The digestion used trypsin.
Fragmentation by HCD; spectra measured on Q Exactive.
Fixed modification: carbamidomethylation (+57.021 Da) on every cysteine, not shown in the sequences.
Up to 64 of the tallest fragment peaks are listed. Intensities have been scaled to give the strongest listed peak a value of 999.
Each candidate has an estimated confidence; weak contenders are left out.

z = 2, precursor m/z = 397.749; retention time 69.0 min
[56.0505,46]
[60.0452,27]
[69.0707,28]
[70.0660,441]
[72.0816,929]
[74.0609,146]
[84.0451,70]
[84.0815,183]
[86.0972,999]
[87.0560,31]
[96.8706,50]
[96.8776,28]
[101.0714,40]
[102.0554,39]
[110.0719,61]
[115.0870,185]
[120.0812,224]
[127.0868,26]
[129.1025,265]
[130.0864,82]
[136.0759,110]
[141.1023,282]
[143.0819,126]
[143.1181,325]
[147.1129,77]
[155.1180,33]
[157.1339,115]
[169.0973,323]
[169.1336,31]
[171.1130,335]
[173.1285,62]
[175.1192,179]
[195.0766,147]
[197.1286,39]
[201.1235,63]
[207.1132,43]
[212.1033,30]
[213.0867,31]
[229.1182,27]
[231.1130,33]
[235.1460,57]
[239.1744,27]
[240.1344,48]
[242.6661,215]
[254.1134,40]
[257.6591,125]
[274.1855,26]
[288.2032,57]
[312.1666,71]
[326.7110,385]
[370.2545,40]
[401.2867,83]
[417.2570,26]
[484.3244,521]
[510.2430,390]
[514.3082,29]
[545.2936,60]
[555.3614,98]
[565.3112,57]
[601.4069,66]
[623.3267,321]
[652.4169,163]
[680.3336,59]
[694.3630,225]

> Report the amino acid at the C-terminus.
Arginine, R.

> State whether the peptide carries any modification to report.
No, nothing to report.

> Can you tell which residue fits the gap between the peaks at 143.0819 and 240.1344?
The distance between the peaks is 97.0525, which fits the residue mass of proline (P), 97.0528.

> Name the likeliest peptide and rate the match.
AAPAPLVR (99%)

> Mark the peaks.
70.0660  Imm-P
72.0816  Imm-V
86.0972  Imm-L/I
115.0870  a2
141.1023  internal AP-CO
143.0819  b2
169.0973  internal AP
175.1192  y1
240.1344  b3
242.6661  y4(2+)
274.1855  y2
326.7110  y6(2+)
484.3244  y4
555.3614  y5
652.4169  y6

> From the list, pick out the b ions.
b2 and b3.

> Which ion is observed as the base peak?
Identity of m/z 86.0972: Imm-L/I - the immonium ion of leucine or isoleucine.

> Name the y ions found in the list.
y1, y2, y4, y5 and y6.

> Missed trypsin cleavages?
No missed sites.